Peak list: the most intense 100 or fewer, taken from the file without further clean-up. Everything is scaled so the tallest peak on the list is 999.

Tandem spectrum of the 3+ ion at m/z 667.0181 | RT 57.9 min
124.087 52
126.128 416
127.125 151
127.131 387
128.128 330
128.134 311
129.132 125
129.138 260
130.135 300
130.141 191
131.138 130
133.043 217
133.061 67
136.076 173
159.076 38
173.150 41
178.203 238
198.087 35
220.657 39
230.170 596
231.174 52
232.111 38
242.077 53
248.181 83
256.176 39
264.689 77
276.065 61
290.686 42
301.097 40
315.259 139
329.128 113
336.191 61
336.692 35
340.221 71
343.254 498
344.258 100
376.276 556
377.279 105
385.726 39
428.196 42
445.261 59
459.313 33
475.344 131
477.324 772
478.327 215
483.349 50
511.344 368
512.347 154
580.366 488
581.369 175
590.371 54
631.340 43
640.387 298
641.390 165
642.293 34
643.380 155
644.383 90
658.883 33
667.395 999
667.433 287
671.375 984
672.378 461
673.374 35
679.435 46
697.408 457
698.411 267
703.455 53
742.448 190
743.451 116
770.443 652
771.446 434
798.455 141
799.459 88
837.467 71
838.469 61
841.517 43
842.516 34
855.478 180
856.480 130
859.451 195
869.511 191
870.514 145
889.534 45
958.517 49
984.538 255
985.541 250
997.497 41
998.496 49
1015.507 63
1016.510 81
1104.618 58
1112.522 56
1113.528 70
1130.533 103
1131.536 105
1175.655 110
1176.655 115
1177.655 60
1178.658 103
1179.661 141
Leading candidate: [TMT6plex]-LPAC[Carbamidomethyl]VVDC[Carbamidomethyl]GTGYTK[TMT6plex]
Conf.: 99%
Modified residues: a TMT 6/10/11-plex tag on the N-terminus, carbamidomethylation on C4, carbamidomethylation on C8 and a TMT 6/10/11-plex tag on K14 | Calculated monoisotopic mass: 1998.0320 Da | Cleavages seen: 12 of 13 | Species: Mus musculus | Precursor neutral mass: 1998.032 Da | Stretches of unproven order: P2-A3
Annotation: 126.128 reporter, 127.125 reporter, 127.131 reporter, 128.128 reporter, 128.134 reporter, 129.132 reporter, 129.138 reporter, 130.135 reporter, 130.141 reporter, 131.138 reporter, 133.043 immonium C(cam), 136.076 immonium Y, 159.076 int. GT, 230.170 whole tag, 231.174 whole tag iso1, 276.065 int. DC[Carbamidomethyl], 315.259 a1, 329.128 int. PAC[Carbamidomethyl], 343.254 b1, 344.258 b1 iso1, 376.276 y1, 377.279 y1 iso1, 428.196 int. PAC[Carbamidomethyl]V, 459.313 y2-H2O, 477.324 y2, 478.327 y2 iso1, 483.349 a3, 511.344 b3, 512.347 b3 iso1, 640.387 y3, 641.390 y3 iso1, 642.293 int. PAC[Carbamidomethyl]VVD, 643.380 a4, 644.383 a4 iso1, 671.375 b4, 672.378 b4 iso1, 697.408 y4, 698.411 y4 iso1, 742.448 a5, 743.451 a5 iso1, 770.443 b5, 771.446 b5 iso1, 798.455 y5, 799.459 y5 iso1, 837.467 y6-H2O, 838.469 y6-H2O iso1, 841.517 a6, 842.516 a6 iso1, 855.478 y6, 856.480 y6 iso1, 869.511 b6, 870.514 b6 iso1, 984.538 b7, 985.541 b7 iso1, 997.497 y7-H2O, 998.496 y7-H2O iso1, 1015.507 y7, 1112.522 y8-H2O, 1113.528 y8-H2O iso1, 1130.533 y8, 1131.536 y8 iso1
Likely interfering peptide: [TMT6plex]-SQWLDVK[TMT6plex], 2+, precursor 667.40. Ions: 445.261 b2, 475.344 y2, 590.371 y3, 631.340 b3, 703.455 y4, 859.451 b5, 889.534 y5, 958.517 b6

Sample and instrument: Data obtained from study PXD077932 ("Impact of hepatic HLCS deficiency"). The sample analysed here came from Mus musculus. Recorded for this sample: run type: fraction series; material: liver; genotype: Hlcs floxed; time: 24 h fasted; tmt mix: eGFP-injected control and iCre-injected Hlcs liver knockout; fraction: 9. Digestion enzyme: trypsin. Measured on Orbitrap Fusion Lumos (HCD).